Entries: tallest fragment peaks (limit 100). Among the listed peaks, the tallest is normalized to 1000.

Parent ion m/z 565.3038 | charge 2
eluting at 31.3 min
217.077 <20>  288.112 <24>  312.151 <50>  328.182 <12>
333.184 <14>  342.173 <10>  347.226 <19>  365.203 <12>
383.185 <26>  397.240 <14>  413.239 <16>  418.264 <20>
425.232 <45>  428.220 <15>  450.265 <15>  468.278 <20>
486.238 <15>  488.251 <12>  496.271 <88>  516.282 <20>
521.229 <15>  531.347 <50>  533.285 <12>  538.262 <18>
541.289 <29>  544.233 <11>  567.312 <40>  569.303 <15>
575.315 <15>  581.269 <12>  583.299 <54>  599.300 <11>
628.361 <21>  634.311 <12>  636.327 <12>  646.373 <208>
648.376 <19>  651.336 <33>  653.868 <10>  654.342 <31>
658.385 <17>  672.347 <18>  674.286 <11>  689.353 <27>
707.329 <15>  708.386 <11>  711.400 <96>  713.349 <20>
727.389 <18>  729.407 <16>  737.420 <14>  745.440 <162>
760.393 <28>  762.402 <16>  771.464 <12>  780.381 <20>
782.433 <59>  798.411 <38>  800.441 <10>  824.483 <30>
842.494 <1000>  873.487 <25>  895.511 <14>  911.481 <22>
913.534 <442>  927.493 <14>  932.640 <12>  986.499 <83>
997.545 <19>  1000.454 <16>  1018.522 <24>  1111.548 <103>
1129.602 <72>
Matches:
* SEAPVDLASKL 99%
PTMs: none
Error: -8.5 ppm
Share of listed intensity explained: 65%
Bond coverage: 7 of 10
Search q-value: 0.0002
Organism: Homo sapiens
Measured neutral mass: 1128.593 Da
Order not shown by the fragments: S1-E2, S9-L11
Assignments: 312.15: internal-PVD, 328.18: internal-VDL, 347.23: y3, 383.19: internal-APVD, 413.24: y8-NH3 2+, 418.26: y4, 425.23: internal-PVDL, 496.27: internal-PVDLA, 531.35: y5, 583.30: internal-PVDLAS, 628.36: y6-H2O, 646.37: y6, 745.44: y7, 824.48: y8-H2O, 842.49: y8, 895.51: y9-H2O, 913.53: y9, 1129.60: prec
Probable second peptide in the scan: QELANLEKW (2+, m/z 565.79): 575.32: y4, 689.35: y5, 760.39: y6, 873.49: y7

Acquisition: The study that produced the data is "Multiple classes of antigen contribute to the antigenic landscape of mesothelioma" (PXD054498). In terms of species, the sample is from Homo sapiens. The study maps the HLA class I immunopeptidome of mesothelioma to find candidate vaccine antigens such as cancer-testis antigens, endogenous retrovirus peptides and modified peptides. This deposit holds four pleural effusion cell samples, one per patient with epithelioid mesothelioma, each analysed once; there is no control group. Recorded for this sample: material: pleural effusion cells; clinical group: epithelioid malignant pleural mesothelioma; extract: HLA class I peptides (W6/32 immunoprecipitation). Digestion protocol: none (no protease). Instrument used: Bruker Daltonics timsTOF series.